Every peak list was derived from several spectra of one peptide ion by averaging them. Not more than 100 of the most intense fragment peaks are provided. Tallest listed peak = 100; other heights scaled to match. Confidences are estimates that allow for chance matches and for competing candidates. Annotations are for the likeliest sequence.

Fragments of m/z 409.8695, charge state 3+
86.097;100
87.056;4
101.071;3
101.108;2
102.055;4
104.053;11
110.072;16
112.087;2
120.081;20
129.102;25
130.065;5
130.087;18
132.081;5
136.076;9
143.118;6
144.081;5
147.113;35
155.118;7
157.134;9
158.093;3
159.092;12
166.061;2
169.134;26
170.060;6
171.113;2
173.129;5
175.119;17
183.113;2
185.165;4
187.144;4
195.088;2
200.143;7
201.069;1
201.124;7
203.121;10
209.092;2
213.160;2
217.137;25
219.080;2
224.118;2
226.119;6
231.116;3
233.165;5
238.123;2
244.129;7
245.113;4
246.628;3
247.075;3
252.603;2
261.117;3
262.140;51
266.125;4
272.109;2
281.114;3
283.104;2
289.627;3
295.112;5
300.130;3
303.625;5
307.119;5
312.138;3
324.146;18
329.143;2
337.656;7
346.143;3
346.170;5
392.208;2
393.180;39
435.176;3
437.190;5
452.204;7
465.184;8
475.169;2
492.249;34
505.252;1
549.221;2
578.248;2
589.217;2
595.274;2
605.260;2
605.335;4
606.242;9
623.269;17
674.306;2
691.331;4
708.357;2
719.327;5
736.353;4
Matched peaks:
ion	m/z
y1 +K	147.11
y2 +D	262.14
y3 +M	393.18
y4 +V	492.25
y4++	246.63
y5 +L	605.34
b2 +WH	324.15
b3 +Q	452.20
b5 +NG	623.27
b5++	312.14
b6 +L	736.35
y1-H2O	129.10
y1-NH3	130.09
y2-H2O	244.13
y2-NH3	245.11
b3-NH3	435.18
b4-NH3	549.22
b5-H2O	605.26
b5-NH3	606.24
b5-NH3++	303.63
b6-NH3	719.33
a5	595.27
a6	708.36
int(GL-CO)	143.12
int(GL)	171.11
int(LV-CO)	185.17
int(VM-CO)	203.12
int(LV)	213.16
int(MD-CO)	219.08
int(VM)	231.12
int(MD)	247.08
int(HQ)	266.13
int(QNG)	300.13
int(VMD)	346.14
int(HQNG)	437.19
immonium L/I	86.10
immonium N	87.06
immonium Q	101.07
immonium K	101.11
immonium M	104.05
immonium H	110.07
immonium W	159.09
Best candidate: WHQNGLVMDK
Match confidence: 99%
Other possibilities: none in contention
Modifications: none
Matched intensity: 66%
Bond coverage: 7 of 9
Stretches of unproven order: W1-H2, N4-G5

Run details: The sample comes from Escherichia coli. Fragmentation was carried out by HCD.